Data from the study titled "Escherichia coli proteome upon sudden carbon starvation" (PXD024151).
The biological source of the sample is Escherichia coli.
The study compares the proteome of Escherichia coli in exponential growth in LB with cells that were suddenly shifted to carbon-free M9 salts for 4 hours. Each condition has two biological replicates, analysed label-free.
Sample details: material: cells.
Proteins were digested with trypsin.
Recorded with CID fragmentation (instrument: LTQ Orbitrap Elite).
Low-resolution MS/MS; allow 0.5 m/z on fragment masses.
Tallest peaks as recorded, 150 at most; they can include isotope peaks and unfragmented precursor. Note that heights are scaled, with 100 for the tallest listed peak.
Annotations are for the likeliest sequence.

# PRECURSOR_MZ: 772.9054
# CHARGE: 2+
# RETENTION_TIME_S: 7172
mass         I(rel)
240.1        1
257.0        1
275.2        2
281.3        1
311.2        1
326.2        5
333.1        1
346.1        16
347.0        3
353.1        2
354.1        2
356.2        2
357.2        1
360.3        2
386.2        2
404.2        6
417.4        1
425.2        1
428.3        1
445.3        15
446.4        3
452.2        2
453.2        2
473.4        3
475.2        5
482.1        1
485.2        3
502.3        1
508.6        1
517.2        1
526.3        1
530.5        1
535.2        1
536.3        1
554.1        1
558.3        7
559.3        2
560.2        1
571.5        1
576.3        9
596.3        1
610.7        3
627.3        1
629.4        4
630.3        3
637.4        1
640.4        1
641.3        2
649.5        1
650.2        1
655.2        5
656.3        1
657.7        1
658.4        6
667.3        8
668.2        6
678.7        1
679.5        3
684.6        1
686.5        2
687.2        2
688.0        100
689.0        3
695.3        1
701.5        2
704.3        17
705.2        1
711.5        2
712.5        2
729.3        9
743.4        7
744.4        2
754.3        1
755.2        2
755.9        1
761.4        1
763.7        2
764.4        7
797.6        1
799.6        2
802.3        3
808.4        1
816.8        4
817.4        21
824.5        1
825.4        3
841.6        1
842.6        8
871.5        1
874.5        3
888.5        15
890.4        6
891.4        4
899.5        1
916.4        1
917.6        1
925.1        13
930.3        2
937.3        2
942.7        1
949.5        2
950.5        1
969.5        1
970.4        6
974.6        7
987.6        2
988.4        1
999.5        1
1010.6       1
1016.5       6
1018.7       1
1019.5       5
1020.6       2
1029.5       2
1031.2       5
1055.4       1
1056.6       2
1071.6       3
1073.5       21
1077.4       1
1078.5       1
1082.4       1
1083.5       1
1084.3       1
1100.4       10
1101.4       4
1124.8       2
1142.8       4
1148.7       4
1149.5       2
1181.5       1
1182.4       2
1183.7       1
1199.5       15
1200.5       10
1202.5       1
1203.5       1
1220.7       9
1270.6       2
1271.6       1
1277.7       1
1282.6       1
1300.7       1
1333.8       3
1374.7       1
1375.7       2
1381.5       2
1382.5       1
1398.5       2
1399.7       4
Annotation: 346.1 y3, 445.3 y4, 446.4 y4 13C, 558.3 y5, 559.3 y5 13C, 629.4 y6, 655.2 b6, 656.3 b6 13C, 688.0 y12^2+, 743.4 y7, 744.4 y7 13C, 802.3 b7, 890.4 y8, 891.4 y8 13C, 970.4 b9-NH3, 1019.5 y9, 1020.6 y9 13C, 1100.4 b10, 1101.4 b10 13C, 1148.7 y10, 1199.5 b11, 1200.5 b11 13C
Top hit: GLPEEEFNALVAQK (0.99)
Formula: C69H109N17O23; Theoretical neutral mass: 1543.7882 Da; Precursor mass error: +5.2 ppm; Explained intensity: 39%; Bonds covered: 9 of 13; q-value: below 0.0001; Protein: Protein YhjJ (yhjJ, P37648); Residues: 365-378; Neutral mass: 1543.796 Da; Order not shown by the fragments: G1-L2, P3-E4, A12-K14